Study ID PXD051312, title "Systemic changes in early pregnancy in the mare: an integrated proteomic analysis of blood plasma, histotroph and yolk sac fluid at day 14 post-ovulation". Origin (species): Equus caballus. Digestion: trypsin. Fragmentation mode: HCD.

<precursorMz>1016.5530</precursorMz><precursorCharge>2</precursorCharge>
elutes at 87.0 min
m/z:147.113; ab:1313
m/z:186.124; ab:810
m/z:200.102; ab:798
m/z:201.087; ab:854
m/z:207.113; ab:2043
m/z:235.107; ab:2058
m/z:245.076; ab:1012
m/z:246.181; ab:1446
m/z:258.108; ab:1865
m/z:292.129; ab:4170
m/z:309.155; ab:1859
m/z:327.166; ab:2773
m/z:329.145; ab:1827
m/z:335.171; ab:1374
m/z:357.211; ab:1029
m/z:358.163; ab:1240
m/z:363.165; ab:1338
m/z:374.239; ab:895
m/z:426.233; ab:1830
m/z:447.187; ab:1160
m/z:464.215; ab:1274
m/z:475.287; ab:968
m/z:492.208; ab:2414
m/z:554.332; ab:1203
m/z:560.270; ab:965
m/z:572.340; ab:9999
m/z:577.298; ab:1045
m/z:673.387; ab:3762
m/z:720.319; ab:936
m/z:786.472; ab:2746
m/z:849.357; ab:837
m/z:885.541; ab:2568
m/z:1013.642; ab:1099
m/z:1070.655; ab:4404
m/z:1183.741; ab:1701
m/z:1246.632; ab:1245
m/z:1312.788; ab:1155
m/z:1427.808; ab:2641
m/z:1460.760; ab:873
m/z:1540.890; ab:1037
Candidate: YAGAEIDELGKVLTPTQVK
Posterior probability: 99%
PTMs: none; Molecular formula: C91H150N22O30; Calculated mass: 2031.0888 Da; Intensity explained: 96%; Bond coverage: 17 of 18; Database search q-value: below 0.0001; Observed mass: 2031.091 Da
Matched peaks: 147.113: y1, 186.124: GK internal, 200.102: AGA internal, 201.087: AE internal, 207.113: a2, 235.107: b2, 245.076: DE internal, 246.181: y2, 258.108: GAE internal, 292.129: b3, 309.155: PTQ-H2O internal, 327.166: PTQ internal, 329.145: AGAE internal, 335.171: a4, 357.211: y3-NH3, 358.163: EID internal, 363.165: b4, 374.239: y3, 426.233: PTQV internal, 464.215: a5, 475.287: y4, 492.208: b5, 554.332: y5-H2O, 572.340: y5, 673.387: y6, 720.319: b7, 786.472: y7, 849.357: b8, 885.541: y8, 1013.642: y9, 1070.655: y10, 1183.741: y11, 1246.632: b12, 1312.788: y12, 1427.808: y13, 1460.760: b14, 1540.890: y14